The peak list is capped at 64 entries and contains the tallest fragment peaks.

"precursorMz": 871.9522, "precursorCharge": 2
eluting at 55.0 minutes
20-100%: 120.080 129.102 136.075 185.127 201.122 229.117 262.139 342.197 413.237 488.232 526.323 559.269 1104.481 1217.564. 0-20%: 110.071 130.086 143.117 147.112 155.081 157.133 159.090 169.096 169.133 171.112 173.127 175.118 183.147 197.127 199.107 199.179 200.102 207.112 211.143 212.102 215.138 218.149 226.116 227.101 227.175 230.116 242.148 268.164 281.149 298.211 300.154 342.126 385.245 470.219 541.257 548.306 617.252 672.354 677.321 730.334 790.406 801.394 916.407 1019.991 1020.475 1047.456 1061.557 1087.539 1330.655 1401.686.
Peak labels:
m/z 147.112: y(1)
m/z 262.139: y(2)
m/z 488.232: y(4)
m/z 559.269: y(5)
m/z 672.354: y(6)
m/z 801.394: y(7)
m/z 1047.456: y(9)
m/z 1104.481: y(10)
m/z 1217.564: y(11)
m/z 1330.655: y(12)
m/z 1401.686: y(13)
m/z 229.117: b(2)
m/z 342.197: b(3)
m/z 413.237: b(4)
m/z 526.323: b(5)
m/z 129.102: y(1)-H2O
m/z 130.086: y(1)-NH3
m/z 470.219: y(4)-H2O
m/z 541.257: y(5)-H2O
m/z 201.122: a(2)
m/z 385.245: a(4)
m/z 143.117: internal-LG-CO
m/z 157.133: internal-IA-CO
m/z 169.096: internal-AP
m/z 171.112: internal-LG
m/z 185.127: internal-IA
m/z 199.107: internal-PE-CO
m/z 199.179: internal-II-CO
m/z 227.101: internal-PE
m/z 227.175: internal-II
m/z 298.211: internal-IIA
m/z 342.126: internal-PED
Suggested sequence: DIIAILGMDELAPEDK 0.99
Modifications: none | Theoretical neutral mass: 1741.8808 Da | Precursor error: +5.2 ppm | Neutral mass: 1741.890 Da

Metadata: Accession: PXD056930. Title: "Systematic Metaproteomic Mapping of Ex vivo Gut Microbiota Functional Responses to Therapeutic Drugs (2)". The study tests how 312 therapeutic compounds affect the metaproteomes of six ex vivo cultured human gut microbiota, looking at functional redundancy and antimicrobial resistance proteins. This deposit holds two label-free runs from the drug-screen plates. The sample: organism: human gut metagenome; material: feces (ex vivo cultured gut microbiota). The peptides come from proteins digested with trypsin. The mass spectrometer used was Orbitrap Exploris 480, with HCD as the fragmentation method.